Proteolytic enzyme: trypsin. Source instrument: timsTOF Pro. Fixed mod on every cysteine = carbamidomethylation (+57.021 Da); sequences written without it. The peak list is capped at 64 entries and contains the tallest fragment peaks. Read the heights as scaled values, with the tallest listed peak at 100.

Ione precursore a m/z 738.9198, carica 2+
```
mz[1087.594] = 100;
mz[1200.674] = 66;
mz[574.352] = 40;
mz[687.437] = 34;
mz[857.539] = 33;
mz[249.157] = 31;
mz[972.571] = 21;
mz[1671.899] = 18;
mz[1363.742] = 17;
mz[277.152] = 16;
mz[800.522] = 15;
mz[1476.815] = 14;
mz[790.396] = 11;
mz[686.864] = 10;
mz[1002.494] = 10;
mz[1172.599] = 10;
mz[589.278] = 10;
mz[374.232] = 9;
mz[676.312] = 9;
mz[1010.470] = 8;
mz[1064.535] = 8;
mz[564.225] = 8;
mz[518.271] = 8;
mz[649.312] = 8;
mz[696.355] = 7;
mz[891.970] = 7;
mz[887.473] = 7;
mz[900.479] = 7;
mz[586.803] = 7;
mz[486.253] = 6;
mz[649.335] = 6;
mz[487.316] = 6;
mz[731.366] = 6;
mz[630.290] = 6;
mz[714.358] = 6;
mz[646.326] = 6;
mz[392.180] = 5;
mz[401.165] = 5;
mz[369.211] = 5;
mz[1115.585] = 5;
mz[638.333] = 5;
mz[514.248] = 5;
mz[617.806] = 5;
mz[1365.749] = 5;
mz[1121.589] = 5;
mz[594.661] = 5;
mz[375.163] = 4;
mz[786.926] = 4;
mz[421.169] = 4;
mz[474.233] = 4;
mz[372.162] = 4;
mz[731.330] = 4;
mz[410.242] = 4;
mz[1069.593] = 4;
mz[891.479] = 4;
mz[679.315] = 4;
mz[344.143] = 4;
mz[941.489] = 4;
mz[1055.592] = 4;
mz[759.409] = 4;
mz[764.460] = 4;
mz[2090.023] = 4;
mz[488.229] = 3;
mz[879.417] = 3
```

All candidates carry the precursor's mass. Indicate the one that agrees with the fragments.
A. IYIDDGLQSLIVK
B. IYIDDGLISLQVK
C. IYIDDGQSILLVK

Result: B, IYIDDGLISLQVK.

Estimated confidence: confident, 99%
Annotated peaks:
ion	m/z
y4	487.316
y5	574.352
y6	687.437
y7	800.522
y8	857.539
y9	972.571
y10	1087.594
y11	1200.674
y12	1363.742
b2	277.152
b7	790.396
y10-H2O	1069.593
a2	249.157
precursor	1476.815
internal IDD	344.143
internal YID	392.180
internal IDDG	401.165